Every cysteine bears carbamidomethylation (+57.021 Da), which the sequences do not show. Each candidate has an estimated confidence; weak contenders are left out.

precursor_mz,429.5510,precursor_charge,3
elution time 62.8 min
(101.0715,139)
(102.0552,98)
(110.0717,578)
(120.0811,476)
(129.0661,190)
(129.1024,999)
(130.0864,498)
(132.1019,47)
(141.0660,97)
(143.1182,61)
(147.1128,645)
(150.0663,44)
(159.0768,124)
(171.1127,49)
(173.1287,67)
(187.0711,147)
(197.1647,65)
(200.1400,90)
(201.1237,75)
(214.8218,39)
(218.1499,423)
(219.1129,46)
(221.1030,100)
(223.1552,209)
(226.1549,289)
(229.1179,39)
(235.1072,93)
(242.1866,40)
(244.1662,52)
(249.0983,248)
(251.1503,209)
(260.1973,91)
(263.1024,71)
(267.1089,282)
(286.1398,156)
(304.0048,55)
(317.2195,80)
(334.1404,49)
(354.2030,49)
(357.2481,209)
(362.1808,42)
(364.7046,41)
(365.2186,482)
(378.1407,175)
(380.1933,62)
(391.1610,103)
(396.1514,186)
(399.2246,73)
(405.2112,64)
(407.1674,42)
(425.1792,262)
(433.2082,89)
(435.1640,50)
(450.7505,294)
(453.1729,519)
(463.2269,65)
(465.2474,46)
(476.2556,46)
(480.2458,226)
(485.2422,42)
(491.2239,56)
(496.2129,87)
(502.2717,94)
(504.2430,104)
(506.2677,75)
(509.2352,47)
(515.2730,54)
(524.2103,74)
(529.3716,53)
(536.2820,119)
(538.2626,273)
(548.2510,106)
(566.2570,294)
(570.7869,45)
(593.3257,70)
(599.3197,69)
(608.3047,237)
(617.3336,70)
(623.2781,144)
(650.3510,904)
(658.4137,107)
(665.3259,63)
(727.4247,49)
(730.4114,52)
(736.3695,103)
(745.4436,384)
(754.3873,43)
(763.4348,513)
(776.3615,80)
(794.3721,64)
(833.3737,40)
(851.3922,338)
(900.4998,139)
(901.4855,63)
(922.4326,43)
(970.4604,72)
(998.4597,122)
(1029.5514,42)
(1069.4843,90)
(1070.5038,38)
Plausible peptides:
1. AGEEHIGIDFAK (0.99)
Mods: none
Calculated monoisotopic mass: 1285.6303 Da
Precursor error: +0.7 ppm
Taxon: Helicobacter cinaedi
Neutral mass: 1285.631 Da
Residues whose order the peaks leave open: none
Assigned peaks: 101.0715 is a2 | 102.0552 is imm. E | 110.0717 is imm. H | 120.0811 is imm. F | 129.0661 is b2 | 129.1024 is y1-18 | 130.0864 is y1-17 | 143.1182 is internal IG-28 | 147.1128 is y1 | 159.0768 is internal GE-28 | 171.1127 is internal IG | 187.0711 is internal GE | 200.1400 is y2-18 | 201.1237 is y2-17 | 218.1499 is y2 | 219.1129 is internal FA | 223.1552 is internal HI-28 | 229.1179 is internal ID | 235.1072 is internal DF-28 | 249.0983 is internal EH-18 | 251.1503 is internal HI | 263.1024 is internal DF | 267.1089 is internal EH | 286.1398 is internal GID | 334.1404 is internal DFA | 362.1808 is internal EHI-18 | 365.2186 is y3 | 378.1407 is internal EEH-18 | 380.1933 is internal EHI | 396.1514 is internal EEH | 399.2246 is internal IGID | 433.2082 is internal GIDF | 450.7505 is y8^2+ | 453.1729 is internal GEEH | 480.2458 is y4 | 496.2129 is a5 | 506.2677 is y9-18^2+ | 509.2352 is internal EEHI | 515.2730 is y9^2+ | 524.2103 is b5 | 570.7869 is y10-18^2+ | 593.3257 is y5 | 608.3047 is y11^2+ | 650.3510 is y6 | 763.4348 is y7 | 900.4998 is y8 | 922.4326 is b9

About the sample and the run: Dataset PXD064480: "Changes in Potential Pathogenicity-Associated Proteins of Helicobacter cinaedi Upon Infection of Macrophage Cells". Sampled organism(s): Helicobacter cinaedi CCUG 18818 = ATCC BAA-847. Experimental condition: strain: ATCC BAA-847. enzyme=trypsin. MS used: Q Exactive HF.